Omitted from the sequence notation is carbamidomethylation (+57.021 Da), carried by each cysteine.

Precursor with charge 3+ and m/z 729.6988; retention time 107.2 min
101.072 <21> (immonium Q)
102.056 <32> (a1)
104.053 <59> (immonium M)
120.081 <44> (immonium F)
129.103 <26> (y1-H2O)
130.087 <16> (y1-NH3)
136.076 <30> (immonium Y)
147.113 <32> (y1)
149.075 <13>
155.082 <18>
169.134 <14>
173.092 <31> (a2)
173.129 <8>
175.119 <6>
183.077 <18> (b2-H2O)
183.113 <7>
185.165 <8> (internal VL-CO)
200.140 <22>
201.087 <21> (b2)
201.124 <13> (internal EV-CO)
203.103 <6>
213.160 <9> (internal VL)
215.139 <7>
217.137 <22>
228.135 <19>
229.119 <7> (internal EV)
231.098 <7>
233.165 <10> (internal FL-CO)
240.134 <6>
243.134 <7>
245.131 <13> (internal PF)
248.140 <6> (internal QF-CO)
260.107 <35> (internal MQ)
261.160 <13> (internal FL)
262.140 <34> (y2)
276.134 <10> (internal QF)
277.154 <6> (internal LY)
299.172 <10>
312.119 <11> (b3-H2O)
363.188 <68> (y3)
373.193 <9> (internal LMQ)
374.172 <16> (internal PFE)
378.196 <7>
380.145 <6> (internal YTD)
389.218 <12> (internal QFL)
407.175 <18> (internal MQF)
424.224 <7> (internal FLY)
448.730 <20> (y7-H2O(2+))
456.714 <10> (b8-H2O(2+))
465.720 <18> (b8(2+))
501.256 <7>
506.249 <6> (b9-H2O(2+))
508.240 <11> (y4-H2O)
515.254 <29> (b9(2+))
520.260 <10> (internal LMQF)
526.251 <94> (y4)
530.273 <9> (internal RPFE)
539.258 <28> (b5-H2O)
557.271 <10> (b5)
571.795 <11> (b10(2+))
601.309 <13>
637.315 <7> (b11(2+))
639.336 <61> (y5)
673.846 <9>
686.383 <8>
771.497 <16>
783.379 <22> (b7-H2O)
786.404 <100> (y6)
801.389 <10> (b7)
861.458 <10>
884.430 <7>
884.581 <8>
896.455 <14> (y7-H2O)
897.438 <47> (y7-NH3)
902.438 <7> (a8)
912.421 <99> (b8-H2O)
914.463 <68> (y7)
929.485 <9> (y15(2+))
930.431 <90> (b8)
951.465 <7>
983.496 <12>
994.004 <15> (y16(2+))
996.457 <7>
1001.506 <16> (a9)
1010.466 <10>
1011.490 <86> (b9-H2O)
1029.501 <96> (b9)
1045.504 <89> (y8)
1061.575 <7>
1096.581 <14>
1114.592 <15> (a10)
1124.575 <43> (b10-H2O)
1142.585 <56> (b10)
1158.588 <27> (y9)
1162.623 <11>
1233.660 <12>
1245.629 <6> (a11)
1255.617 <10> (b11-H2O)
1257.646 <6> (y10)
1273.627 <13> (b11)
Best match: EAEARPFEVLMQFLYTDK
Match probability: 0.99
Mods: none; Elemental formula: C100H151N23O30S; Calculated mass: 2186.0718 Da; Cleavages seen: 14 of 17; Organism: Homo sapiens; Precursor neutral mass: 2186.075 Da

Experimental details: The sample was obtained from Homo sapiens. Protein cleavage by trypsin. Spectra were acquired by HCD fragmentation.